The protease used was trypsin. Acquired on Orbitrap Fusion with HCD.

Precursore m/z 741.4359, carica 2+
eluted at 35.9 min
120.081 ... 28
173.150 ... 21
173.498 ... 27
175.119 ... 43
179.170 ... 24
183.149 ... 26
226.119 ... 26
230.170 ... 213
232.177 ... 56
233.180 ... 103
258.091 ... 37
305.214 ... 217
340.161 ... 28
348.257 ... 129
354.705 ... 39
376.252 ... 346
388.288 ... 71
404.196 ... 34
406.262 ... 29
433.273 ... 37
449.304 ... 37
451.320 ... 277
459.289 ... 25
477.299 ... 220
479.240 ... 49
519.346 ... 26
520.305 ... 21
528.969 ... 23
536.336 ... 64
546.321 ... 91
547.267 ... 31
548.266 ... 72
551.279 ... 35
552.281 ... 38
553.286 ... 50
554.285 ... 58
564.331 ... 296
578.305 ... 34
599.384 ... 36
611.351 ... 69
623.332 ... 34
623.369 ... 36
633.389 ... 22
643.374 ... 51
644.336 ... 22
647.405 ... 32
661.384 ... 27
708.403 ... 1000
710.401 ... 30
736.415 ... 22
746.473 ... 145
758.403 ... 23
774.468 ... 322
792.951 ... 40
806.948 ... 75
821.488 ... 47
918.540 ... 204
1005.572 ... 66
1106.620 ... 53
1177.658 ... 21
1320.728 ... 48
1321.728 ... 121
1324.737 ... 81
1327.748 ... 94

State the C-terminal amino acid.
Lysine, written K.

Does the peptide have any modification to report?
Yes, modified as follows: a TMTpro tag on the N-terminus, carbamidomethylation on C7 and a TMTpro tag on K8.

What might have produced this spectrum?
(tmtpro)-ATSPLPC(cam)K(tmtpro), secure, 99%

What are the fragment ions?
{"internal PC(cam)": 258.091, "intact tag": 305.214, "a1": 348.257, "b1": 376.252, "a2": 449.304, "y1": 451.320, "b2-H2O": 459.289, "b2": 477.299, "a3": 536.336, "b3-H2O": 546.321, "b3": 564.331, "y2": 611.351, "a4": 633.389, "b4-H2O": 643.374, "b4": 661.384, "y3": 708.403, "a5": 746.473, "b5": 774.468, "y4": 821.488, "y5": 918.540, "y6": 1005.572, "y7": 1106.620}

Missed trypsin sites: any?
Missed sites: 0.

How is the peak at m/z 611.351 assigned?
The ion at m/z 611.351 is y2, corresponding to the last 2 residues (CK), charge 1+.

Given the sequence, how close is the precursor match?
That is an error of +0.2 ppm, since the calculated m/z is 741.4357.